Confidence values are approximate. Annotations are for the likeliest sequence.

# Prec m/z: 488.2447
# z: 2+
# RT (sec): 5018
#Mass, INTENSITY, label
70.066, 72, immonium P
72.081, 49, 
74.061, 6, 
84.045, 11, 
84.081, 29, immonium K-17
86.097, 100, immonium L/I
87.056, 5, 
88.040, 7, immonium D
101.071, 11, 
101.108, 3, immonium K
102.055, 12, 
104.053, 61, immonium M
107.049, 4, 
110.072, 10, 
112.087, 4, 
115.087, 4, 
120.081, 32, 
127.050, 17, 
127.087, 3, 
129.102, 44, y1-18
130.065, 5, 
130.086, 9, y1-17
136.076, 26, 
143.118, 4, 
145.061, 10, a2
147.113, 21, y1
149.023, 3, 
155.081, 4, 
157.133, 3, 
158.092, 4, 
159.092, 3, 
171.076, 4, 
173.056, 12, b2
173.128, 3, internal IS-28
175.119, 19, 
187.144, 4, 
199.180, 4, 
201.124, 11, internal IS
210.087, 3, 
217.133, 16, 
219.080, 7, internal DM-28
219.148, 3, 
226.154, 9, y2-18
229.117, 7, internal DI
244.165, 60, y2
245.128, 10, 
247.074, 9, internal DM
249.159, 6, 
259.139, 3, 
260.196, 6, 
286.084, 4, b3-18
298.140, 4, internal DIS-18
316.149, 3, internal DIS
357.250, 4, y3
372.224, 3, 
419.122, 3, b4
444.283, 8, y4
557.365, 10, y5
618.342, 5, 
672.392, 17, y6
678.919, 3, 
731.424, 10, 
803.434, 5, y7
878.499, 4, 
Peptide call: GDMDISLPK (99%)
Modifications: none
Theoretical neutral mass: 974.4743 Da
Error: +0.6 ppm
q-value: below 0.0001
Protein: Neuroblast differentiation-associated protein AHNAK (AHNAK, Q09666)

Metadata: The study covers Homo sapiens and Mus musculus. The peptides result from digestion with trypsin. Which instrument? Q Exactive.